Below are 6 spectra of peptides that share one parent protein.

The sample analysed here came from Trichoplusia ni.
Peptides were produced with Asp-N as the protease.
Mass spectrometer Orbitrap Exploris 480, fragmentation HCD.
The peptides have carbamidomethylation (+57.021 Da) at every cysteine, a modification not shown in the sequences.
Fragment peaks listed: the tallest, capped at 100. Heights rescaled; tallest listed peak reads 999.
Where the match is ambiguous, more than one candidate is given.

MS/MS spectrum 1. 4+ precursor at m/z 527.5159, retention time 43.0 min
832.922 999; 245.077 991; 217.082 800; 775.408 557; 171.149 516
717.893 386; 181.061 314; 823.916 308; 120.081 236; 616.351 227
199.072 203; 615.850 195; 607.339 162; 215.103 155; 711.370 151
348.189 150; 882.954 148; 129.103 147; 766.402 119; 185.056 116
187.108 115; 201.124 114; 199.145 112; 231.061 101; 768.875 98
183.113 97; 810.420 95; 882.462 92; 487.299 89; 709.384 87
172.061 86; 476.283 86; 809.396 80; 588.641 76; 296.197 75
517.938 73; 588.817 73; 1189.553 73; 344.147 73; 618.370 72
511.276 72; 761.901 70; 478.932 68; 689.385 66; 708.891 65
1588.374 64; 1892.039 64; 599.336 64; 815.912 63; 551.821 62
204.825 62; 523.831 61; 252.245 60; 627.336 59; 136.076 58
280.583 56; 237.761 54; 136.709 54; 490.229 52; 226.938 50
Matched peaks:
m/z 348.189: y3
m/z 476.283: y4
m/z 487.299: y8^2
m/z 551.821: y9^2
m/z 615.850: y10^2
m/z 689.385: y11^2
m/z 717.893: y12^2
m/z 478.932: y12^3
m/z 775.408: y13^2
m/z 832.922: y14^2
m/z 882.462: y15^2
m/z 588.641: y15^3
m/z 245.077: b2
m/z 344.147: b3
m/z 129.103: y1-H2O
m/z 607.339: y10-NH3^2
m/z 708.891: y12-H2O^2
m/z 709.384: y12-NH3^2
m/z 766.402: y13-H2O^2
m/z 823.916: y14-H2O^2
m/z 217.082: a2
m/z 171.149: internal VV-CO
m/z 187.108: internal VD-CO
m/z 199.145: internal VV
m/z 215.103: internal VD
m/z 231.061: internal DD
m/z 120.081: imm(F)
m/z 616.351: y10^2 M+1
Leading candidate: DEVVDDGFQEVRNKKNSK, almost certain, 99%

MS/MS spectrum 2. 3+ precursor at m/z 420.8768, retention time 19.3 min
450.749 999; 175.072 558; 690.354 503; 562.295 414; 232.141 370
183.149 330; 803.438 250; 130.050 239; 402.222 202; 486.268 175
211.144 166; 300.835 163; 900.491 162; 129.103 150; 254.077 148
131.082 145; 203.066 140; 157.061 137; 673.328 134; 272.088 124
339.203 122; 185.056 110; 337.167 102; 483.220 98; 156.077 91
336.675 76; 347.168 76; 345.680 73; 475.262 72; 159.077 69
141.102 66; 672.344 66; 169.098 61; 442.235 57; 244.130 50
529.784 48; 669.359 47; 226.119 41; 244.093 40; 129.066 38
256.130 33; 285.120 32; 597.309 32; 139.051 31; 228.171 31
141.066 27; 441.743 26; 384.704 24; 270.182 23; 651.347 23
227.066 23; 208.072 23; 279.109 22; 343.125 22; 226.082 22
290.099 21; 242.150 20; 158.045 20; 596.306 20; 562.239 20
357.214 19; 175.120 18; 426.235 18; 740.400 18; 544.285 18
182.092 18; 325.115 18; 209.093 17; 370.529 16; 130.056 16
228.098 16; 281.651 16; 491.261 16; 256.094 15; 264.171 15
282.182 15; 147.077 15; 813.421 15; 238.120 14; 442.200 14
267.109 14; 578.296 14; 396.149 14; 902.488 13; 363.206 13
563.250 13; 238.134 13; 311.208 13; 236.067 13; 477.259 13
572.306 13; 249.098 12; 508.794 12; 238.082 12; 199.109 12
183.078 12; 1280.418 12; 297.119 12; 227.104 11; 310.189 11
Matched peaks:
m/z 175.120: y1
m/z 232.141: y2
m/z 347.168: y3
m/z 475.262: y4
m/z 238.134: y4^2
m/z 562.295: y5
m/z 281.651: y5^2
m/z 690.354: y6
m/z 345.680: y6^2
m/z 803.438: y7
m/z 402.222: y7^2
m/z 900.491: y8
m/z 450.749: y8^2
m/z 486.268: y9^2
m/z 529.784: y10^2
m/z 203.066: b2
m/z 290.099: b3
m/z 544.285: y5-H2O
m/z 672.344: y6-H2O
m/z 673.328: y6-NH3
m/z 336.675: y6-H2O^2
m/z 337.167: y6-NH3^2
m/z 441.743: y8-H2O^2
m/z 442.235: y8-NH3^2
m/z 477.259: y9-H2O^2
m/z 185.056: b2-H2O
m/z 272.088: b3-H2O
m/z 343.125: b4-H2O
m/z 175.072: a2
m/z 131.082: internal SA-CO
m/z 141.066: internal SA-H2O
m/z 141.102: internal AP-CO
m/z 159.077: internal SA
m/z 169.098: internal AP
m/z 183.149: internal PL-CO
m/z 211.144: internal PL
m/z 238.120: internal SAP-H2O
m/z 242.150: internal LQ
m/z 244.130: internal KD
m/z 256.130: internal SAP
m/z 282.182: internal APL
m/z 339.203: internal PLQ
m/z 426.235: internal PLQS
m/z 669.359: internal PLQSKD
Leading candidate: DSSAPLQSKDGR, almost certain, 99%

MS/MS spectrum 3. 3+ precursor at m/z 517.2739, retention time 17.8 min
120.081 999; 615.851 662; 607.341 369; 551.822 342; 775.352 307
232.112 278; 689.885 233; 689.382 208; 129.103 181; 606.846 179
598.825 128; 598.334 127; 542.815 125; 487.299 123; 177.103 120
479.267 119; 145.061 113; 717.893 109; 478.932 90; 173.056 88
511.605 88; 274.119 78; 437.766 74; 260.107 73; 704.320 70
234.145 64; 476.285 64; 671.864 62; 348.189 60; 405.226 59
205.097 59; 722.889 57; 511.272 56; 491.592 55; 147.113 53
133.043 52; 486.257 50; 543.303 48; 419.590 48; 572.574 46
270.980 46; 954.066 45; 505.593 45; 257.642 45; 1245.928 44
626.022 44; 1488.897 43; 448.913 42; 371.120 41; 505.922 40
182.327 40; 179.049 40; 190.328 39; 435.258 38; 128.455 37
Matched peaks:
m/z 147.113: y1
m/z 234.145: y2
m/z 348.189: y3
m/z 476.285: y4
m/z 437.766: y7^2
m/z 487.299: y8^2
m/z 551.822: y9^2
m/z 615.851: y10^2
m/z 689.382: y11^2
m/z 717.893: y12^2
m/z 478.932: y12^3
m/z 173.056: b2
m/z 129.103: y1-H2O
m/z 542.815: y9-H2O^2
m/z 543.303: y9-NH3^2
m/z 606.846: y10-H2O^2
m/z 607.341: y10-NH3^2
m/z 145.061: a2
m/z 511.272: precursor-H2O^3
m/z 177.103: internal GF-CO
m/z 205.097: internal GF
m/z 120.081: imm(F)
m/z 479.267: y12^3 M+1
m/z 511.605: precursor-H2O^3 M+1
m/z 689.885: y11^2 M+1
Leading candidate: DGFQEVRNKKNSK, almost certain, 99%

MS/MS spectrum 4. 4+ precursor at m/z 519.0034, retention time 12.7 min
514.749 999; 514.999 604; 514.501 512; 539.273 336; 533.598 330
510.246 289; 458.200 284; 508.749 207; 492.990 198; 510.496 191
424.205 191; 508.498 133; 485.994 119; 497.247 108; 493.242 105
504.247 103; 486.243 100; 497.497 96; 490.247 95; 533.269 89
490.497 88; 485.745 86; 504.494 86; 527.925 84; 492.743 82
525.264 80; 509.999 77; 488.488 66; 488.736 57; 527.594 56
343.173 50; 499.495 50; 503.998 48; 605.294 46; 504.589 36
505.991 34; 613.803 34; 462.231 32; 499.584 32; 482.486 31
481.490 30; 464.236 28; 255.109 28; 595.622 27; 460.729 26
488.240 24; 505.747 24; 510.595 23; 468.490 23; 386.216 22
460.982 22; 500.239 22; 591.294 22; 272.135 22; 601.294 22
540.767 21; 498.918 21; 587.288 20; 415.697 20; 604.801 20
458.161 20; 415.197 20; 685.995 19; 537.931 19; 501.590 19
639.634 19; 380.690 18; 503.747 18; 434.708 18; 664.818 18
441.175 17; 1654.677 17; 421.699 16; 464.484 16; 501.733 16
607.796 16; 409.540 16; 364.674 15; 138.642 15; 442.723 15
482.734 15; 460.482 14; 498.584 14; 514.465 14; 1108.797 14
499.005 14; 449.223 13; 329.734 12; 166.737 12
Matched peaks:
m/z 462.231: y4
m/z 424.205: y7^2
m/z 449.223: y11^3
m/z 539.273: y13^3
m/z 601.294: y15^3
m/z 490.247: y16^4
m/z 272.135: b2
m/z 343.173: b3
m/z 458.200: b4
m/z 364.674: b6^2
m/z 421.699: b7^2
m/z 613.803: b10^2
m/z 409.540: b10^3
m/z 499.584: b12^3
m/z 537.931: b13^3
m/z 415.197: y7-H2O^2
m/z 607.796: y10-NH3^2
m/z 664.818: y11-NH3^2
m/z 255.109: b2-NH3
m/z 441.175: b4-NH3
m/z 540.767: b9-NH3^2
m/z 604.801: b10-H2O^2
m/z 605.294: b10-NH3^2
m/z 514.501: precursor-H2O^4
m/z 514.749: precursor-NH3^4
m/z 415.697: y7-H2O^2 M+1
m/z 490.497: y16^4 M+1
m/z 514.999: precursor-NH3^4 M+1
Leading candidate: DRADNRNRVENRDRAES, almost certain, 99%

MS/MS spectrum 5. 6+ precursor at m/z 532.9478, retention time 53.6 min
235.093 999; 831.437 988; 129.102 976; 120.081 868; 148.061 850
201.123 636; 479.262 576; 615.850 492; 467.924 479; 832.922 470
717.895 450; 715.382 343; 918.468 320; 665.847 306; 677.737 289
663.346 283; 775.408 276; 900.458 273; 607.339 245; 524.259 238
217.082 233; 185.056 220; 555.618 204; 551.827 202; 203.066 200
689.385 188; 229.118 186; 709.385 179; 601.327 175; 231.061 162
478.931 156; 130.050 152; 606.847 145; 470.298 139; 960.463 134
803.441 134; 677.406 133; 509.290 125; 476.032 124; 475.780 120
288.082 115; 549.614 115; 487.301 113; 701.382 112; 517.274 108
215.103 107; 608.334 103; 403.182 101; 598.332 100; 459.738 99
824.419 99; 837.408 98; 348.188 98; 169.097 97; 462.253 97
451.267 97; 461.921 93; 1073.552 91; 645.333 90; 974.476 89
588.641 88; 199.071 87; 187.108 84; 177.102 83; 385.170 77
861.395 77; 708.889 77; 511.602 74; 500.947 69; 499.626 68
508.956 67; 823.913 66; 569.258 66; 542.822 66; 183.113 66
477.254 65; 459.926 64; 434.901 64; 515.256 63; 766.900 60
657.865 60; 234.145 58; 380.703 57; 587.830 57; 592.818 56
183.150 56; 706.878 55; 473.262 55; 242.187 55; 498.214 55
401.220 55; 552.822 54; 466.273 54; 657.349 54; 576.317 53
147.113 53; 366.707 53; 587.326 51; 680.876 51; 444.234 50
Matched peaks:
m/z 147.113: y1
m/z 234.145: y2
m/z 348.188: y3
m/z 487.301: y8^2
m/z 615.850: y10^2
m/z 689.385: y11^2
m/z 459.926: y11^3
m/z 717.895: y12^2
m/z 478.931: y12^3
m/z 775.408: y13^2
m/z 517.274: y13^3
m/z 832.922: y14^2
m/z 555.618: y14^3
m/z 588.641: y15^3
m/z 831.437: y21^3
m/z 229.118: b2
m/z 470.298: b4
m/z 701.382: b7
m/z 601.327: b11^2
m/z 401.220: b11^3
m/z 665.847: b12^2
m/z 444.234: b12^3
m/z 715.382: b13^2
m/z 477.254: b13^3
m/z 129.102: y1-H2O
m/z 606.847: y10-H2O^2
m/z 607.339: y10-NH3^2
m/z 680.876: y11-NH3^2
m/z 708.889: y12-H2O^2
m/z 709.385: y12-NH3^2
m/z 766.900: y13-NH3^2
m/z 823.913: y14-H2O^2
m/z 592.818: b11-NH3^2
m/z 201.123: a2
m/z 187.108: internal VD-CO
m/z 203.066: internal DD-CO
m/z 215.103: internal VD
m/z 231.061: internal DD
m/z 242.187: internal LK
m/z 288.082: internal DDG
m/z 120.081: imm(F)
m/z 824.419: y14-H2O^2 M+1
Leading candidate: DLKLSSGKKEDEVVDDGFQEVRNKKNSK, almost certain, 99%

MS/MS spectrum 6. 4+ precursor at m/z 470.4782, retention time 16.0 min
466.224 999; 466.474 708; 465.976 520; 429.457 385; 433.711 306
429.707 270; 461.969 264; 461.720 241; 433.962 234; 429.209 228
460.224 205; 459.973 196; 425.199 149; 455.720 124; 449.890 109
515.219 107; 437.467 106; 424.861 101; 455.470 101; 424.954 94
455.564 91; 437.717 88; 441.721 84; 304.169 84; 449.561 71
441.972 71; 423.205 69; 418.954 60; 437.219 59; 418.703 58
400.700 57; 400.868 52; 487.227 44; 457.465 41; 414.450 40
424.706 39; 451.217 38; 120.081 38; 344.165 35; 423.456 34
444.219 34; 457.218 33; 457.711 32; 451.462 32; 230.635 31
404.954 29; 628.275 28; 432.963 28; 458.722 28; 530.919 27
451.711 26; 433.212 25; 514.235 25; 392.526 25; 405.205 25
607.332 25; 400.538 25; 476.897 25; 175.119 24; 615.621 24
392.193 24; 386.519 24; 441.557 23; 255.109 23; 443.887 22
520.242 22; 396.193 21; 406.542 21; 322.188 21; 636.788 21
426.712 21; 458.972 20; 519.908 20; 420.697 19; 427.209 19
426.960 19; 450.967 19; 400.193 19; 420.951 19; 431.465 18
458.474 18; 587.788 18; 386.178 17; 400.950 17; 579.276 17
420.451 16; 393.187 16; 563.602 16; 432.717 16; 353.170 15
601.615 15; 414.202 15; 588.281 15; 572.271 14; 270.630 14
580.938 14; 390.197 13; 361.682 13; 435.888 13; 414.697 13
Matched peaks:
m/z 322.188: y2
m/z 607.332: y4
m/z 304.169: y4^2
m/z 361.682: y5^2
m/z 405.205: y6^2
m/z 455.564: y10^3
m/z 441.721: y13^4
m/z 386.178: b3
m/z 515.219: b4
m/z 393.187: b6^2
m/z 457.711: b7^2
m/z 579.276: b9^2
m/z 386.519: b9^3
m/z 636.788: b10^2
m/z 424.861: b10^3
m/z 476.897: b11^3
m/z 519.908: b12^3
m/z 353.170: y5-NH3^2
m/z 396.193: y6-H2O^2
m/z 255.109: b2-NH3
m/z 628.275: b10-NH3^2
m/z 487.227: a4
m/z 465.976: precursor-H2O^4
m/z 466.224: precursor-NH3^4
m/z 400.193: internal RNE
m/z 514.235: internal RNEN
m/z 120.081: imm(F)
m/z 425.199: b10^3 M+1
m/z 441.972: y13^4 M+1
m/z 466.474: precursor-NH3^4 M+1
m/z 520.242: b12^3 M+1
Leading candidate: DRNENRERSDRERF, almost certain, 99%

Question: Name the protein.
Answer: Protein PRRC2C-like (LOC113493000, A0A7E5VE28).